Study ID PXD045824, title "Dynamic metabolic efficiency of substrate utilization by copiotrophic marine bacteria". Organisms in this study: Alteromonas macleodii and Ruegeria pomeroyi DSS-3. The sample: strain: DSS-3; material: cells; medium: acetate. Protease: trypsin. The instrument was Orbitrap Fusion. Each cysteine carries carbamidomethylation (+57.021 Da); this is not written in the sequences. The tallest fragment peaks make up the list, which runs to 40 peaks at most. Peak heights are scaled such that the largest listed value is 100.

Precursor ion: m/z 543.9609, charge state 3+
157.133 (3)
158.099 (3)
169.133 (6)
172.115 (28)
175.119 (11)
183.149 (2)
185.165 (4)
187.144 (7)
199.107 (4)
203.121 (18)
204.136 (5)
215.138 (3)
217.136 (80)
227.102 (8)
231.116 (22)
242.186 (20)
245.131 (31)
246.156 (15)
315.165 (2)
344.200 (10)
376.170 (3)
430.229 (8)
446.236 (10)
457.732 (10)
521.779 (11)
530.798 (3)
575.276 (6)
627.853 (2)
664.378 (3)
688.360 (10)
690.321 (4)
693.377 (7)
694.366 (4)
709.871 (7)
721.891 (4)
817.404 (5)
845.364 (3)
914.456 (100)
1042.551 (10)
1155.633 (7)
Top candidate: MLMVLKPELEAEAR (confidence 99%)
Mods: none
Elemental formula: C71H124N18O21S2
Error: -1.3 ppm
Bond coverage: 11 of 13
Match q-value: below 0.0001
Protein: Phosphoribosylformylglycinamidine synthase subunit PurL (purL, Q5LS98)
Position in protein: 315-328
Protein's organism: Ruegeria pomeroyi
Neutral mass: 1628.861 Da
Order not shown by the fragments: M1-L2, A11-E12
Peak annotations:
157.133 (3) [?]
158.099 (3) [?]
169.133 (6) [?]
172.115 (28) [?]
175.119 (11) [y1]
183.149 (2) [?]
185.165 (4) [?]
187.144 (7) [?]
199.107 (4) [int(PE-CO)]
203.121 (18) [int(MV-CO)]
204.136 (5) [?]
215.138 (3) [?]
217.136 (80) [a2]
227.102 (8) [int(PE)]
231.116 (22) [int(MV)]
242.186 (20) [int(LK)]
245.131 (31) [b2]
246.156 (15) [y2]
315.165 (2) [?]
344.200 (10) [int(LMV)]
376.170 (3) [b3]
430.229 (8) [?]
446.236 (10) [y4]
457.732 (10) [y8^2+]
521.779 (11) [y9^2+]
530.798 (3) [?]
575.276 (6) [y5]
627.853 (2) [y11^2+]
664.378 (3) [?]
688.360 (10) [y6]
690.321 (4) [?]
693.377 (7) [y12^2+]
694.366 (4) [?]
709.871 (7) [?]
721.891 (4) [?]
817.404 (5) [y7]
845.364 (3) [?]
914.456 (100) [y8]
1042.551 (10) [y9]
1155.633 (7) [y10]